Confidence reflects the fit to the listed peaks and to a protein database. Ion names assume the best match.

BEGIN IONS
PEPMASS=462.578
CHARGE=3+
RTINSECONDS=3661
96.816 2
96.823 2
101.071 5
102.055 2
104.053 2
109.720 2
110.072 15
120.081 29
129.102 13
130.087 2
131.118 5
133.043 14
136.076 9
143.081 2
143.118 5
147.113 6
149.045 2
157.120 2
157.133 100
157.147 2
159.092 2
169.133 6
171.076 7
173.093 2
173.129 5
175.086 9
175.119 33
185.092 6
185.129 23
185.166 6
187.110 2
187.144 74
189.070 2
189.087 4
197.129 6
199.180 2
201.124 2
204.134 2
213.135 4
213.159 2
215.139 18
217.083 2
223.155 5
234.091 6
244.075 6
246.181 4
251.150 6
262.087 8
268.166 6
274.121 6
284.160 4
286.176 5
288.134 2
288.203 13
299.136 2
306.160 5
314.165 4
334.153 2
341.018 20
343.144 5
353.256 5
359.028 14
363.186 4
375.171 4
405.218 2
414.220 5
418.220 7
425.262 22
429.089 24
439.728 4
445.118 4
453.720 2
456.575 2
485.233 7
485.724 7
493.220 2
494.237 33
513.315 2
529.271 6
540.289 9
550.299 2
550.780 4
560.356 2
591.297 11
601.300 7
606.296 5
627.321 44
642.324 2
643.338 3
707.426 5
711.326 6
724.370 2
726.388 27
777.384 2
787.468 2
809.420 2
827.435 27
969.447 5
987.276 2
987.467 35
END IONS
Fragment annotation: 110.07 is imm(H), 133.04 is imm(C(cam)), 157.13 is a2, 173.13 is int(TV-CO), 175.12 is y1, 185.13 is b2, 187.11 is int(VS), 187.14 is int(LT-CO), 197.13 is int(LT-H2O), 201.12 is int(TV), 213.14 is y3^2, 215.14 is int(LT), 223.16 is int(HI-CO), 234.09 is int(C(+57.02)T-CO), 244.08 is int(C(+57.02)T-H2O), 251.15 is int(HI), 262.09 is int(C(+57.02)T), 268.17 is b3-H2O, 274.12 is int(IC(+57.02)), 286.18 is b3, 288.20 is y2, 314.17 is y5^2, 375.17 is int(TIC(+57.02)), 405.22 is y7-H2O^2, 414.22 is y7^2, 425.26 is y3, 456.58 is p-H2O^3, 485.23 is y8-H2O^2, 485.72 is y8-NH3^2, 494.24 is y8^2, 540.29 is y4, 550.78 is y9^2, 601.30 is y10^2, 627.32 is y5, 642.32 is b6-H2O, 726.39 is y6, 809.42 is y7-H2O, 827.44 is y7, 987.47 is y8
Sequences that fit:
- ALTIC(+57.02)TVSDHIR | very high
Modifications: carbamidomethylation on C5
Chemical formula: C58H100N18O19S
Calculated monoisotopic mass: 1384.7133 Da
Organism: Escherichia coli
Order not fixed by the main ion series: A1-L2

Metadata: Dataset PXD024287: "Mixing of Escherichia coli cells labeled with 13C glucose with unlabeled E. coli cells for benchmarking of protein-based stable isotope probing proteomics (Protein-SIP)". Sample organism: Escherichia coli. Experimental condition: strain: K-12; material: cell pellet; medium: M9 minimal medium with glucose. Proteolytic enzyme: trypsin. The instrument was Q Exactive Plus, and the fragmentation method was HCD.